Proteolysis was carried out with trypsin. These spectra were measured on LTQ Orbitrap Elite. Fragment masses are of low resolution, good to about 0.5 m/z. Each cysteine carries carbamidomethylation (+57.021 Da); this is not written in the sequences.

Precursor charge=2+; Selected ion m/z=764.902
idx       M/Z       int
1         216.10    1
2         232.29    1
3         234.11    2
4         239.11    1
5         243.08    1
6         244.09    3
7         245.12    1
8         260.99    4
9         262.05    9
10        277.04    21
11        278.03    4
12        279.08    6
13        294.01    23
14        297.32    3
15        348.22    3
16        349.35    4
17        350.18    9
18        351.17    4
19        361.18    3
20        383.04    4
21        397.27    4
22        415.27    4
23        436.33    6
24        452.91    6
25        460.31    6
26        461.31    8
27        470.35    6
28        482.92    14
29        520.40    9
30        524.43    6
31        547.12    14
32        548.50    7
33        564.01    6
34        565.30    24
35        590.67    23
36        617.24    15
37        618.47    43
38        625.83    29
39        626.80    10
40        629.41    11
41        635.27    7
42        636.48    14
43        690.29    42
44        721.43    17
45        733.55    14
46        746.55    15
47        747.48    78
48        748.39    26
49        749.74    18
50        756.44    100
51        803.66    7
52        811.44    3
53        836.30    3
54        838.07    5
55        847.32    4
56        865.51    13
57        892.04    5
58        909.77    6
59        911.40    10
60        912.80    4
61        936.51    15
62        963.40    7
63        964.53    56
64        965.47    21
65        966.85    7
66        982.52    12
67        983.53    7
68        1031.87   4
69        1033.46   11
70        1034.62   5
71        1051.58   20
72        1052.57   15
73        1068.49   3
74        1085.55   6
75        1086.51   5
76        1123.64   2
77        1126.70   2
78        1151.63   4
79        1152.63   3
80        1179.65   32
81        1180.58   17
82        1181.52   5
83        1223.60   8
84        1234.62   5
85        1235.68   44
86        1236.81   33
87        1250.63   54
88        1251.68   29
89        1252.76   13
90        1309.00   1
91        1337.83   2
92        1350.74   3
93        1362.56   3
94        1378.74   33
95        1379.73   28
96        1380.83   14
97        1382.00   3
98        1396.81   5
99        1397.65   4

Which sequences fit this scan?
{"MR[+6.0201]PGVACSVSQAQK[+4.0251]": "confident"}

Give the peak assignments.
277.04: b2-NH3+
350.18: y3+
460.31: y4-H2O+
461.31: y4-NH3+
482.92: b9++ or y9-H2O++
565.30: y5+
618.47: b6+ or y12++
625.83: b12++
733.55: y7-H2O+
865.51: b8+
911.40: y8+
936.51: a9+
964.53: b9+
982.52: y9+
983.53: y9+ iso1
1033.46: b10-H2O+
1051.58: b10+
1052.57: b10+ iso1
1151.63: a11+
1179.65: b11+
1180.58: b11+ iso1
1235.68: y12+
1236.81: y12+ iso1
1250.63: b12+
1251.68: b12+ iso1
1350.74: a13+
1378.74: b13+
1379.73: b13+ iso1

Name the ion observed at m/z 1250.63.
Peak at m/z 1250.63, assigned b12+: the first 12 residues (MRPGVACSVSQA), charge 1+.

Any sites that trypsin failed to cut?
No missed sites.

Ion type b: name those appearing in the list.
b8, b9, b10, b11, b12 and b13.